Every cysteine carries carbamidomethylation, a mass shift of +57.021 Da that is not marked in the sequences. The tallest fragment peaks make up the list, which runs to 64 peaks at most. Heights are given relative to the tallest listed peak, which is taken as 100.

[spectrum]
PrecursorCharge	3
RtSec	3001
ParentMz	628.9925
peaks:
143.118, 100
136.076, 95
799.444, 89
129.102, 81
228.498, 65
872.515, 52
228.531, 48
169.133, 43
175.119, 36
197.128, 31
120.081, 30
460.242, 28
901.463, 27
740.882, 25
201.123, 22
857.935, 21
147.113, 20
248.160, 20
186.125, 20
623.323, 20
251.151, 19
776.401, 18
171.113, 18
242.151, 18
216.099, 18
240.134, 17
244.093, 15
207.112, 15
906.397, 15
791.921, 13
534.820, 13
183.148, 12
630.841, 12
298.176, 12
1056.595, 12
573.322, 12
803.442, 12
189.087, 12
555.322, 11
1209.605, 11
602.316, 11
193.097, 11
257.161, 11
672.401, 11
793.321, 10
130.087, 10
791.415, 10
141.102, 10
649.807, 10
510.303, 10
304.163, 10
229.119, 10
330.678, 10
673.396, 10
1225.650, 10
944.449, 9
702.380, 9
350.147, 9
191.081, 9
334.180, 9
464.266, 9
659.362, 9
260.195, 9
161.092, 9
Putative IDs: unidentified
Neutral mass: 1883.956 Da

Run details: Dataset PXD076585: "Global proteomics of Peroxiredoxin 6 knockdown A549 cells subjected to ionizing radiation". Biological source: Homo sapiens. Sample conditions: strain: A549; material: cells. Enzyme used for proteolysis: trypsin. How were the spectra acquired? On Orbitrap Exploris 480, using HCD.